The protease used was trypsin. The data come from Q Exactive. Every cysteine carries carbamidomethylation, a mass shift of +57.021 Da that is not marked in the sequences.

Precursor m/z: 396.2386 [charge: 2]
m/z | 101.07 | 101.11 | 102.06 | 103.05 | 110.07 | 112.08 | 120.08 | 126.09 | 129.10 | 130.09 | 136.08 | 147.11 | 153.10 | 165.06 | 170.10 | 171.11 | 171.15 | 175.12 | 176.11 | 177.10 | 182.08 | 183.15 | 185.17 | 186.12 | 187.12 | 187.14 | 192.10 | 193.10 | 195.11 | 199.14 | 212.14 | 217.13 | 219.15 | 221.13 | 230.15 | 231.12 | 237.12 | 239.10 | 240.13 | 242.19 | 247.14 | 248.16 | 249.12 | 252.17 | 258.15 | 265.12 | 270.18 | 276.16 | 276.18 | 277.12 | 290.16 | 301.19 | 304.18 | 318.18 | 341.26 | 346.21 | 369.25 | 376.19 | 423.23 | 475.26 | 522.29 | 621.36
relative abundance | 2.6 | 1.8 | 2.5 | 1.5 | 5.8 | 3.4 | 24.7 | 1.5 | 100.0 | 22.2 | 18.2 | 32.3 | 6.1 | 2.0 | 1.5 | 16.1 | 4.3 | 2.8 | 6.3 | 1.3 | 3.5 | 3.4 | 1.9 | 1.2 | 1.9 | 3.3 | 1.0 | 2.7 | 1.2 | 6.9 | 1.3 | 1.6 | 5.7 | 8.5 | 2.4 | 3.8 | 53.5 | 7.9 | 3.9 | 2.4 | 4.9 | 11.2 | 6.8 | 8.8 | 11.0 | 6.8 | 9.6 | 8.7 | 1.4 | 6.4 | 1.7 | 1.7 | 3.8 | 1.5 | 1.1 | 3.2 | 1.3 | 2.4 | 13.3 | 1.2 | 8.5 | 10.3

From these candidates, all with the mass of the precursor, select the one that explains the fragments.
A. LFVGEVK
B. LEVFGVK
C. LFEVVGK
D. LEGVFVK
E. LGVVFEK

E

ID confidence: confident
Peaks accounted for: 129.10 = y1-H2O | 147.11 = y1 | 120.08 = imm F | 130.09 = y1-NH3 | 171.11 = b2 | 423.23 = y3 | 258.15 = y2-H2O | 621.36 = y5 | 270.18 = b3 | 252.17 = b3-H2O | 276.16 = y2 | 522.29 = y4 | 153.10 = b2-H2O | 346.21 = VVF internal | 102.06 = imm E | 242.19 = a3 | 376.19 = VFE internal | 101.11 = imm K | 369.25 = b4 | 475.26 = VVFE internal | 341.26 = a4